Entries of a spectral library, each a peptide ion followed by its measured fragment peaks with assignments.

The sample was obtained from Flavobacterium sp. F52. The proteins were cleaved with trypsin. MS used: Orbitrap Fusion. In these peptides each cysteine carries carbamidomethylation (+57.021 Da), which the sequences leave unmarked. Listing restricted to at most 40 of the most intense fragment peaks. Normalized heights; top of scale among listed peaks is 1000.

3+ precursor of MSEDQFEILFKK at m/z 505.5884
267.137/219
277.217/291
332.107/406
348.716/215
368.191/247
422.272/295 [y3+]
459.215/195
462.208/195
464.150/203
479.716/291
488.576/207
488.663/255
492.231/359
527.313/215
534.943/239
535.357/510 [y4+]
540.209/231
559.769/195
560.265/223
561.330/223
588.723/251
601.819/191
611.301/291
648.838/363 [y10++]
649.350/275
649.442/371
665.847/247
666.344/378
679.350/395
682.853/195
689.683/191
692.353/195 [y11++]
692.858/653
693.360/1000
701.363/602
738.292/191
777.483/219 [y6+]
795.432/195
863.411/191
924.549/291 [y7+]
Confidence in the match: 99%